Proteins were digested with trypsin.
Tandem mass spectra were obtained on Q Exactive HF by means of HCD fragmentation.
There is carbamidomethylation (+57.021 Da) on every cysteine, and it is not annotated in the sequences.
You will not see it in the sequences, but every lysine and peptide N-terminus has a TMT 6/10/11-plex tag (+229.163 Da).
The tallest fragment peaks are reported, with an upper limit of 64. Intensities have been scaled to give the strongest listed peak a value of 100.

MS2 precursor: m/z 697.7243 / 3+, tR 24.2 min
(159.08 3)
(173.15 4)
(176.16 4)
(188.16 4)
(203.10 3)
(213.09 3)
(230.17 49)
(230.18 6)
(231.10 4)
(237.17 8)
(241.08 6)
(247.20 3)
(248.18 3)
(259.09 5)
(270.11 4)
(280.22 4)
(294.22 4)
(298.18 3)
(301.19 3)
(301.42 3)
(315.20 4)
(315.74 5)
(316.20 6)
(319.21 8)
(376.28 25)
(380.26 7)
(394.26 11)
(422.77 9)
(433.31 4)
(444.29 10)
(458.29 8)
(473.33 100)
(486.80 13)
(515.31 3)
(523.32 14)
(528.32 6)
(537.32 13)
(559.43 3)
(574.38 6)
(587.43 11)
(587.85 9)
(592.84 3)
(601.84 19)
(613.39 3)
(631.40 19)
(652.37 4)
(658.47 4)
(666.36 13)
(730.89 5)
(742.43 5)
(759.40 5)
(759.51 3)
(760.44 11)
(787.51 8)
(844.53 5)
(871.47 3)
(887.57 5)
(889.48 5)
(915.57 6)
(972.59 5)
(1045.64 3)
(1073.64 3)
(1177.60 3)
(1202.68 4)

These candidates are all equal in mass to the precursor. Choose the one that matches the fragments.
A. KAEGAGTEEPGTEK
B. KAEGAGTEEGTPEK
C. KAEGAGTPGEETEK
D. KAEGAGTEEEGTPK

D: KAEGAGTEEEGTPK.

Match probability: 99%
Peaks accounted for:
y1 376.28
y2 473.33
y2^2 237.17
y3 574.38
y4 631.40
y4^2 316.20
y5 760.44
y6 889.48
b1 587.43
b1^2 294.22
b2 658.47
b3 787.51
b3^2 394.26
b4 844.53
b4^2 422.77
b5 915.57
b5^2 458.29
b6 972.59
b6^2 486.80
b7 1073.64
b7^2 537.32
b8 1202.68
b8^2 601.84
b9^2 666.36
b10^2 730.89
b11^2 759.40
y4-H2O 613.39
y5-H2O 742.43
y6-H2O 871.47
b7-H2O^2 528.32
b8-H2O^2 592.84
a1 559.43
a3 759.51
a5 887.57
a7 1045.64
int. GT 159.08
int. TE-CO 203.10
int. TE-H2O 213.09
int. TE 231.10
int. EE-H2O 241.08
int. EE 259.09
intact tag 230.17